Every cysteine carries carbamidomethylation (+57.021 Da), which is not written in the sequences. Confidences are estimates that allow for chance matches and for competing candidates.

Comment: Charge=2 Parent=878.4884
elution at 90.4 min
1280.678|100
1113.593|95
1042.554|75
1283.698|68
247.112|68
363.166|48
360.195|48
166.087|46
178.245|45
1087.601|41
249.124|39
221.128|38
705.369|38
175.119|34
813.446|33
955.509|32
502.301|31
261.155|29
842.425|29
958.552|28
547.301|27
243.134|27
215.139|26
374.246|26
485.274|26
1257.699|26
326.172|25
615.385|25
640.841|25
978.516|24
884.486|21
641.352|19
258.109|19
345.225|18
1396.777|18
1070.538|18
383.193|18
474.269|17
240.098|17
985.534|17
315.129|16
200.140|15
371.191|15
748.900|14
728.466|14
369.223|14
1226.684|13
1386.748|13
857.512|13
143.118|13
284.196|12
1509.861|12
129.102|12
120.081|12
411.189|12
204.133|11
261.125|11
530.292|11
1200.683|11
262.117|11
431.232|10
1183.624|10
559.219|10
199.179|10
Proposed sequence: VM[Oxidation]LLGIAGTAPLEEGIR
Assignment confidence: 0.99
Modified residues: oxidation on M2 | Bond coverage: 12 of 16 | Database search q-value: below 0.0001 | Observed mass: 1754.962 Da
Peak labels: 175.12: y1, 247.11: b2, 284.20: int(LLG), 345.23: y3, 360.20: b3, 431.23: int(M[Oxidation]LLG), 474.27: y4, 813.45: y7, 884.49: y8, 985.53: y9, 1042.55: y10, 1113.59: y11, 1226.68: y12, 1283.70: y13, 1396.78: y14, 1509.86: y15
Likely co-fragmented peptide: LEQEGIETELIQLGGK, charge 2, m/z 878.97; its peaks: 204.13: y2, 243.13: b2, 261.16: y3, 371.19: b3, 502.30: y5, 615.39: y6, 728.47: y7, 857.51: y8, 958.55: y9, 1087.60: y10, 1200.68: y11, 1386.75: y13

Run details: The biological material was derived from Moorella thermoacetica ATCC 39073. Proteolytic enzyme: trypsin. MS instrument: Orbitrap Fusion Lumos | fragmentation: HCD.